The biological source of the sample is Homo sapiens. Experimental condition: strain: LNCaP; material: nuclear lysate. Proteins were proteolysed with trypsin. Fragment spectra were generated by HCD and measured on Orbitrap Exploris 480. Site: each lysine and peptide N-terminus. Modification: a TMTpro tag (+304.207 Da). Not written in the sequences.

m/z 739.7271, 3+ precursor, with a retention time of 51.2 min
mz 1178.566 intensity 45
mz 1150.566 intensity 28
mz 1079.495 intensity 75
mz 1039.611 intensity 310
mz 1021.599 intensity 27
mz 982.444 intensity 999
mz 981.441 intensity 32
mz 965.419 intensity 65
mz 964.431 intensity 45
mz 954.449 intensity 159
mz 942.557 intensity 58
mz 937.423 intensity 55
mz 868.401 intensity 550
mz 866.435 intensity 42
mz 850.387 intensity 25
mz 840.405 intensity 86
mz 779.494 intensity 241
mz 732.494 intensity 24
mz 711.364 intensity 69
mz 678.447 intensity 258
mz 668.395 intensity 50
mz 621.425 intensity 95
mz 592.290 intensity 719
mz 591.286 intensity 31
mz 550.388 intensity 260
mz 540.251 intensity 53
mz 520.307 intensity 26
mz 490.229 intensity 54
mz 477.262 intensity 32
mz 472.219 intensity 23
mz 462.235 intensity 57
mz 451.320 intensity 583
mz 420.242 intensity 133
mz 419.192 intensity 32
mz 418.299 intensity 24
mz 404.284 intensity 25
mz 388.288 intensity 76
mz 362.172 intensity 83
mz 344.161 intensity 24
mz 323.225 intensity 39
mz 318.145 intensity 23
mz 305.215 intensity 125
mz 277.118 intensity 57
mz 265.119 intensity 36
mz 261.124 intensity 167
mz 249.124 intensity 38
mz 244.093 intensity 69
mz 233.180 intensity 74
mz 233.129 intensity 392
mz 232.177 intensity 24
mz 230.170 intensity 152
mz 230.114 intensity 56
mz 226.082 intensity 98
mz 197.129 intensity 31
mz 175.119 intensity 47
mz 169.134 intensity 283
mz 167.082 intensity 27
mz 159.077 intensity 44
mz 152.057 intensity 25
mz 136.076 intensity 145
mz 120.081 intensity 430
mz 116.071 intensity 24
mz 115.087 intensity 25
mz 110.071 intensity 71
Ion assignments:
- b6, 982.444
- b3, 592.290
- y1, 451.320
- b5, 868.401
- immonium F, 120.081
- int PY-CO, 233.129
- y7, 1039.611
- int PV-CO, 169.134
- y2, 550.388
- y4, 678.447
- y5, 779.494
- int PY, 261.124
- a6, 954.449
- immonium Y, 136.076
- b1, 420.242
- whole tag, 305.215
- int EN-H2O, 226.082
- y3, 621.425
- a5, 840.405
- int PYT, 362.172
- b7, 1079.495
- int EN, 244.093
- b6-NH3, 965.419
- y6, 942.557
- int FE, 277.118
- int TGA, 230.114
- int PYTGA, 490.229
- b6-H2O, 964.431
- b8, 1178.566
- int TG, 159.077
- int FE-CO, 249.124
- int YT, 265.119
- int PYTG, 419.192
- b2, 477.262
- int PV, 197.129
- a8, 1150.566
- y7-H2O, 1021.599
- y7++, 520.307
- b5-H2O, 850.387
- int PYT-H2O, 344.161
ID: DGDFENPVPYTGAVK (99%)
Calculated mass: 2216.1610 Da
Precursor mass error: -0.7 ppm
Share of listed intensity explained: 86%
Cleavages seen: 13 of 14
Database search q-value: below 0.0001
Protein: Endoplasmic reticulum resident protein 29 (ERP29, P30040)
Protein positions: 123-137
Precursor neutral mass: 2216.159 Da
Residues whose order the peaks leave open: F4-E5